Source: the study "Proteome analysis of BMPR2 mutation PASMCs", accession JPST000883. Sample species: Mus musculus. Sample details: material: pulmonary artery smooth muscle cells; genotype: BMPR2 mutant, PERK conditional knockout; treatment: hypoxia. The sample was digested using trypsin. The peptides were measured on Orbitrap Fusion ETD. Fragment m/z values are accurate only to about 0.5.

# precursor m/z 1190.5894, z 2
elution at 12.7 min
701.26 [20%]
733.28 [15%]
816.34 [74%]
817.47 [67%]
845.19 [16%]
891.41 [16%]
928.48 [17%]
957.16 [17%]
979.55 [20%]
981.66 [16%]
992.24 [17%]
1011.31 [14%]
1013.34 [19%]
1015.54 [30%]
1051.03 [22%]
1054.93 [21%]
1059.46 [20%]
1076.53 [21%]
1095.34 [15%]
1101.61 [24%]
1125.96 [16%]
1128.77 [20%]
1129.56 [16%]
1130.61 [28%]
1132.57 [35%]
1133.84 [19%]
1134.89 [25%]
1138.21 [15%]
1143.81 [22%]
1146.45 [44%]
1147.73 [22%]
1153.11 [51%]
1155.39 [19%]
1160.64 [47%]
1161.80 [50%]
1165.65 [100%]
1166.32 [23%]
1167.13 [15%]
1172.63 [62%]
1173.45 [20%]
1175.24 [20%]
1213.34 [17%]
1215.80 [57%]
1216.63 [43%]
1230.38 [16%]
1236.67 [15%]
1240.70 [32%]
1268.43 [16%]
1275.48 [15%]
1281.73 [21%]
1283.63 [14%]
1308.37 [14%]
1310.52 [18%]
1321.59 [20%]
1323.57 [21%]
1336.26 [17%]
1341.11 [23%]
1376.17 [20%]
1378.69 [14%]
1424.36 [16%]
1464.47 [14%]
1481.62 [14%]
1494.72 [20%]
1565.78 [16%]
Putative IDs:
1. AQTSHANLRADAEKAQEQQQR (confidence 90%)
Modified residues: none
Monoisotopic mass: 2379.1639 Da
Error: +0.1 ppm
Intensity explained: 22%
Backbone bonds with an ion: 6 of 20
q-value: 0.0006
Observed mass: 2379.164 Da
Labelled peaks: 1165.65 (b11) | 816.34 (y6) | 1215.80 (y10) | 1216.63 (y10 isotope) | 1015.54 (y8) | 979.55 (b9) | 1155.39 (y20++) | 1236.67 (b12)